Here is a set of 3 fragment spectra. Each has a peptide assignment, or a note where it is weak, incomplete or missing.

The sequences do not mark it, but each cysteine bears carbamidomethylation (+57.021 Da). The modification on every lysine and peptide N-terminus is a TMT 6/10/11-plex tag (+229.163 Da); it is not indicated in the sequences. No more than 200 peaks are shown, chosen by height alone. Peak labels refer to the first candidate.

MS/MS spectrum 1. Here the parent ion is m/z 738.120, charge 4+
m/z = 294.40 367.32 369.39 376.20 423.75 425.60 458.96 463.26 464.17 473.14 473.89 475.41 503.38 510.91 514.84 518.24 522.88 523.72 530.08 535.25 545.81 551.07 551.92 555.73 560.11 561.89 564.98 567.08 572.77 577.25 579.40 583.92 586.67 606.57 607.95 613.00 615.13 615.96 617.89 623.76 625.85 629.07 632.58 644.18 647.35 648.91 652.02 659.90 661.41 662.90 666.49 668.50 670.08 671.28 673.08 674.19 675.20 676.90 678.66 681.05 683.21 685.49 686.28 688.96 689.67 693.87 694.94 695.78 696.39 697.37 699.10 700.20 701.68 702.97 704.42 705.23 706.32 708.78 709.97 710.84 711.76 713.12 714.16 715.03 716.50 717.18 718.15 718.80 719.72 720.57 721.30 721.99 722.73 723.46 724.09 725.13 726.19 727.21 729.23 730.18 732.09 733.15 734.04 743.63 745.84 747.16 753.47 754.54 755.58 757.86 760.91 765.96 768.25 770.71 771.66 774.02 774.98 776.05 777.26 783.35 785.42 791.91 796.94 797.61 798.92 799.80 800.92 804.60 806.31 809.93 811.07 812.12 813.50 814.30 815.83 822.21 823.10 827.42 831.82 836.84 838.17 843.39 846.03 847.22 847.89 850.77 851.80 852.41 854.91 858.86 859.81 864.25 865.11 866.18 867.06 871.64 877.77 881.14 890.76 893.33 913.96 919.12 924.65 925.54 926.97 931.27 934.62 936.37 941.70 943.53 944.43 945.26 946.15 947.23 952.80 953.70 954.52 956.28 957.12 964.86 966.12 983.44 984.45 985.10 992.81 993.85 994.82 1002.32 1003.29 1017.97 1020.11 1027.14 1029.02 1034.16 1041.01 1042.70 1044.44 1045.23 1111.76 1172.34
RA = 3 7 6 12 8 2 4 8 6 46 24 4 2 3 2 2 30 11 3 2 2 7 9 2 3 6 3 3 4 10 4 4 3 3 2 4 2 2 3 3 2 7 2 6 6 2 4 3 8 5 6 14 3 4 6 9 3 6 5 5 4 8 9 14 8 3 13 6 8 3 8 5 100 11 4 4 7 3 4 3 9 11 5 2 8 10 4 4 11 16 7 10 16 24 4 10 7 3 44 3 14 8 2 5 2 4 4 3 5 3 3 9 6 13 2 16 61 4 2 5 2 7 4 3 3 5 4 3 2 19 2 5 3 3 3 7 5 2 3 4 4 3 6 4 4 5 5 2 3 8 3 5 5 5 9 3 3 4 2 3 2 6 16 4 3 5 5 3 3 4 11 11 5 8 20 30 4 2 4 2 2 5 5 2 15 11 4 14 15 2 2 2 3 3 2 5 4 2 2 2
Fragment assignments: 376.20 (y1); 463.26 (y2); 577.25 (y3); 809.93 (y13^2); 867.06 (y14^2); 924.65 (y15^2); 952.80 (y16^2); 473.14 (b6^2); 701.68 (b11^2); 992.81 (b17^2)
Top hit: CPVM[Oxidation]LVVGDNAPAEEGVVECNSK at M+1
Estimated confidence: 90%
Cleavages seen: 10 of 22
From protein: Protein NDRG4 (Ndrg4, Q8BTG7)

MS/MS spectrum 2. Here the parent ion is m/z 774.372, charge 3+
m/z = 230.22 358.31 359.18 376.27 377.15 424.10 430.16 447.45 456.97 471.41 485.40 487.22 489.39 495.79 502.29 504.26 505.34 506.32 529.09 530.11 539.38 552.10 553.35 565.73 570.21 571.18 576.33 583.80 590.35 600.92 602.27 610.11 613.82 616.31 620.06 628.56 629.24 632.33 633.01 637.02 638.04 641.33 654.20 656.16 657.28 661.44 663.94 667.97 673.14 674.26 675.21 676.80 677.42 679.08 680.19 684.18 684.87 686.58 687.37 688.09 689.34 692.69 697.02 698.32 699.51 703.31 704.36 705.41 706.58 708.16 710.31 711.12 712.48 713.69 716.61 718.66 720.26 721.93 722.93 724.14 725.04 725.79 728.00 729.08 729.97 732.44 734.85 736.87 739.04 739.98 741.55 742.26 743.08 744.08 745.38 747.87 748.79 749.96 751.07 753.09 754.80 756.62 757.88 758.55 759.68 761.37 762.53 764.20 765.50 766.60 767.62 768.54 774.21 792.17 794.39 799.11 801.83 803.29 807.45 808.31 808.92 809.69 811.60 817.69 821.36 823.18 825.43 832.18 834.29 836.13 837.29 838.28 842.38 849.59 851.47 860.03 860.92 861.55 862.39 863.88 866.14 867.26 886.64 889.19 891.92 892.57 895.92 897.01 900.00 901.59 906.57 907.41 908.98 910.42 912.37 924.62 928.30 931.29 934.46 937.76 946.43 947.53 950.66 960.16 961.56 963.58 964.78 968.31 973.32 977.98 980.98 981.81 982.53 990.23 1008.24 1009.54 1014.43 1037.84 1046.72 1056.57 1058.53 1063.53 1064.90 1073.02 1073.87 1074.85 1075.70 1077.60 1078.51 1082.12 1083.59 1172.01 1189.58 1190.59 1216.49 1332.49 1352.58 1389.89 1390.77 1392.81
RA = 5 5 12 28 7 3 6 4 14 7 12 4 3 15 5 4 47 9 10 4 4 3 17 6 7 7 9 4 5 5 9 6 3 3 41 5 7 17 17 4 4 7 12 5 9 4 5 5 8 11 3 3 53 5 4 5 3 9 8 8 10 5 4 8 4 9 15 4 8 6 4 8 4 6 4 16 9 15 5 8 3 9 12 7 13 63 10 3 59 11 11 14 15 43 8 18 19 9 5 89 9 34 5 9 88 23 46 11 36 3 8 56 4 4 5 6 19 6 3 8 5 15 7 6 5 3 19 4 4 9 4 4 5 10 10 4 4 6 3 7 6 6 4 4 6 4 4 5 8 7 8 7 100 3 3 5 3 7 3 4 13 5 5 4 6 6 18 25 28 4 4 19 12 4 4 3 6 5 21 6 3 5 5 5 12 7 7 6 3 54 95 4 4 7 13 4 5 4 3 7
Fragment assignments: no assignments
Top hit: not identified

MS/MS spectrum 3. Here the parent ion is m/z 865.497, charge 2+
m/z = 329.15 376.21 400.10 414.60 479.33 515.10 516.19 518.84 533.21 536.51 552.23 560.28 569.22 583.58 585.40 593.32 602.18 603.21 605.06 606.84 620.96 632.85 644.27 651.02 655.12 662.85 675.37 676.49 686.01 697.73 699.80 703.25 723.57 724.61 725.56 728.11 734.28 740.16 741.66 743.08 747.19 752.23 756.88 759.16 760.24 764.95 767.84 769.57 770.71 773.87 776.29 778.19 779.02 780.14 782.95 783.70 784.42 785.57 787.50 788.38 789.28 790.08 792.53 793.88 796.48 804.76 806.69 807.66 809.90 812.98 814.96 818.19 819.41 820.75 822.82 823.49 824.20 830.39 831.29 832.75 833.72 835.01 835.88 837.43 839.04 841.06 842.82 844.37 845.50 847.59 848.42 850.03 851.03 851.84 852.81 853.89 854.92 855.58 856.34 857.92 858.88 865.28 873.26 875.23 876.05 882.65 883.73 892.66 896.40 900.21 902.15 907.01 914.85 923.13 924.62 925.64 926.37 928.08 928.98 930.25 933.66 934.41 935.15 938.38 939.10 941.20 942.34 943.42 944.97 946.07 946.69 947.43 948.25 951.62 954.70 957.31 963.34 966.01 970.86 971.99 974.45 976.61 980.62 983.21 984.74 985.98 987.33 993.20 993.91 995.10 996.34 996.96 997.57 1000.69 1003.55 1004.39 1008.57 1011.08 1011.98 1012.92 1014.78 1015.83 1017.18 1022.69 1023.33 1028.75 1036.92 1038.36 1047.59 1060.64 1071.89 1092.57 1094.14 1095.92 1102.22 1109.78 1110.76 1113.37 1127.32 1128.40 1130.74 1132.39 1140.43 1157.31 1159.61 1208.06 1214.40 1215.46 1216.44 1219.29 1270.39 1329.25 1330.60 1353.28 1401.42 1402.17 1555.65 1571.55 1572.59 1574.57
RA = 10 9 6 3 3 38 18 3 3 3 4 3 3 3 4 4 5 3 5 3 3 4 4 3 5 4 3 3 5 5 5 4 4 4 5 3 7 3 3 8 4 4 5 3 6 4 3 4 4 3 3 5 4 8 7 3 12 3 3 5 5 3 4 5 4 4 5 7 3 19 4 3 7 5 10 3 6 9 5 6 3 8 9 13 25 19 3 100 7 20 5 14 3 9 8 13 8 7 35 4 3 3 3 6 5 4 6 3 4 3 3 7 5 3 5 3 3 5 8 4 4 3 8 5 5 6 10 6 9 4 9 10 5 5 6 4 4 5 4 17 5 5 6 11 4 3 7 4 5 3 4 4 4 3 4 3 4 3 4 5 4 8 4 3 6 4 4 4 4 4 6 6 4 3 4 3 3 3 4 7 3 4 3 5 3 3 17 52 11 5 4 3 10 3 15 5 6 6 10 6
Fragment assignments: 1214.40 (y11); 329.15 (b1); 400.10 (b2); 515.10 (b3); 602.18 (b4); 875.23 (b6); 837.43 (y8-NH3)
Top hit: VADSWSAPILTLAR at M+1
Estimated confidence: 55%

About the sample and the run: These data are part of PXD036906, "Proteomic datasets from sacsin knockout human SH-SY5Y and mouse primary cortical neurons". The origin of the sample is Mus musculus. Proteins were digested with trypsin. Fragmented using CID. Fragment m/z values are accurate only to about 0.5.